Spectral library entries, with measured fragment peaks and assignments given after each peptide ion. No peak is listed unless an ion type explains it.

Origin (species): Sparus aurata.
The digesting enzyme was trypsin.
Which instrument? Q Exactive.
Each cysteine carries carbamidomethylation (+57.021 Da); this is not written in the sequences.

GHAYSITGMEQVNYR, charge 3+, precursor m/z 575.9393
136.0752	100	Imm-Y
175.1183	84	y1
195.0867	38	b2
266.1237	35	b3
338.1814	23	y2
429.1875	17	b4
435.1975	24	y3-NH3
452.2234	73	y3
498.2086	21	b5-H2O
516.2180	34	b5
551.2912	92	y4
629.3001	22	b6
662.3221	30	y5-NH3
679.3488	98	y5
769.3608	28	b8-H2O
787.3696	50	b8
808.3901	81	y6
939.4229	21	y7
996.4521	41	y8
Probability: 0.99

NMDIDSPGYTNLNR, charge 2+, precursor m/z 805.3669
136.0751	2	Imm-Y
155.0805	2	int PG
175.1182	10	y1
185.0912	4	int SP
201.1224	10	int DI-CO
203.0651	3	int DS
218.0948	36	a2
219.0787	2	int MD-CO
229.0631	19	b2-NH3
229.1172	5	int DI
246.0895	73	b2
247.0737	6	int MD
272.1342	3	y2-NH3
289.1605	8	y2
300.1177	2	int DSP
316.1487	3	int IDS
343.1049	5	b3-H2O
344.0895	10	b3-NH3
344.1432	4	int DID
360.1567	2	int MDI
361.1157	60	b3
402.2440	5	y3
431.1758	2	int DIDS
446.2043	5	a4
457.1738	2	b4-NH3
467.7386	9	y8(2+)
474.1996	4	b4
475.1842	2	int MDID
499.2549	2	y4-NH3
511.2549	1	y9(2+)
516.2877	7	y4
559.7631	2	y10-H2O(2+)
572.1981	3	b5-NH3
589.2242	3	b5
617.3328	18	y5
646.3140	2	int PGYTNL
658.2458	2	b6-H2O
676.2572	3	b6
780.3970	5	y6
837.4167	14	y7
916.4628	2	y8-H2O
917.4450	6	y8-NH3
934.4695	100	y8
1003.4899	3	y9-H2O
1004.4805	3	y9-NH3
1021.5012	63	y9
1118.5171	7	y10-H2O
1136.5276	66	y10
1231.6001	2	y11-H2O
1249.6110	19	y11
1346.6295	2	y12-H2O
1347.6241	3	y12-H2O 13C
1364.6388	28	y12
Probability: 0.99

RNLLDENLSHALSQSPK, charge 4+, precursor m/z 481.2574
147.1119	28	y1
226.1534	8	y2-H2O
244.1641	25	y2
271.1496	36	b2
331.1963	10	y3
356.2380	57	a3
359.1175	9	int DEN
366.2202	23	b3-H2O
384.2328	100	b3
398.2059	22	b10(3+)
434.2351	15	y8(2+)
469.3212	8	a4
477.7509	11	y9(2+)
497.3166	17	b4
546.2846	16	y5
591.3135	11	y11(2+)
612.3428	29	b5
659.3698	13	y6
704.8356	8	y13-NH3(2+)
713.3475	17	y13(2+)
730.4119	18	y7
867.4636	10	y8
954.4931	16	y9
Probability: 0.99